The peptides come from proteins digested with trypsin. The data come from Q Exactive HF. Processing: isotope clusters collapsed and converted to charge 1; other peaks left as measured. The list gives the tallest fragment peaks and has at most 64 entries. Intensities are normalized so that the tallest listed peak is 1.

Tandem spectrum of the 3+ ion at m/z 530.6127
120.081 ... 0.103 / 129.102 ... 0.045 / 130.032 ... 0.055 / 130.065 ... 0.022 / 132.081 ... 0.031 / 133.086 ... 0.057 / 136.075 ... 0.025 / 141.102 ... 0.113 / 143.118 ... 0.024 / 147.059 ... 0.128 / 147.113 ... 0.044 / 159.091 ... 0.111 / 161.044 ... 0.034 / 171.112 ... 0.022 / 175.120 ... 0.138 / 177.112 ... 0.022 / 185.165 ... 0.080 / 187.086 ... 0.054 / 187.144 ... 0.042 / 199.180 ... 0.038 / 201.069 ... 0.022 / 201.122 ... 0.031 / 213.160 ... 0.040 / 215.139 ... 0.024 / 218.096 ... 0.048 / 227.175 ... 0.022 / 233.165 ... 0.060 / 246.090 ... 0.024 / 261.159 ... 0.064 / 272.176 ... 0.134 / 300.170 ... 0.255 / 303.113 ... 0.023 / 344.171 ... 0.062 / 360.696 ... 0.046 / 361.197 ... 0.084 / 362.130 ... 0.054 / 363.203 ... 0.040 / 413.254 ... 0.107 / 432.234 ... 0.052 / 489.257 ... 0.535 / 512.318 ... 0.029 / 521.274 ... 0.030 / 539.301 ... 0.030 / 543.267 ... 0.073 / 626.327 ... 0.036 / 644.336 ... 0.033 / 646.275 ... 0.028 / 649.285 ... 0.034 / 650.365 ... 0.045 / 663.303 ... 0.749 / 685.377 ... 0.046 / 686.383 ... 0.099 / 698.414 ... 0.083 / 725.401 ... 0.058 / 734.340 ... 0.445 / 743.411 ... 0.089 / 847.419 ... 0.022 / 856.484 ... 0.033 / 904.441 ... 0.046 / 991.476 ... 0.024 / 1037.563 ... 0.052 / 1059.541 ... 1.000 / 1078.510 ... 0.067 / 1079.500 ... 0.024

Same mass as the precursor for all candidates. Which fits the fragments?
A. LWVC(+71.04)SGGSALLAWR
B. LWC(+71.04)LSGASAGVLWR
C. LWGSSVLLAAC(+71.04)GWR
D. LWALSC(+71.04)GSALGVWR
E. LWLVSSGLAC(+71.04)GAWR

Answer: E, LWLVSSGLAC(+71.04)GAWR.

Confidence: 90%
Identified fragments: y5 (663.303) | y4 (489.257) | y6 (734.340) | b2 (300.170) | y1 (175.120) | a2 (272.176) | imm(W) (159.091) | b3 (413.254) | b6 (686.383) | b7 (743.411) | y2 (361.197) | LV-CO internal (185.165) | y10 (1078.510) | y2-NH3 (344.171) | b7-H2O (725.401) | y3 (432.234) | AC(+71.04)-CO internal (218.096) | y8 (904.441) | LV internal (213.160) | b8 (856.484) | b4 (512.318) | y5-NH3 (646.275) | AC(+71.04) internal (246.090) | y9 (991.476) | GL-CO internal (143.118) | AC(+71.04)G internal (303.113) | y7 (847.419) | GL internal (171.112)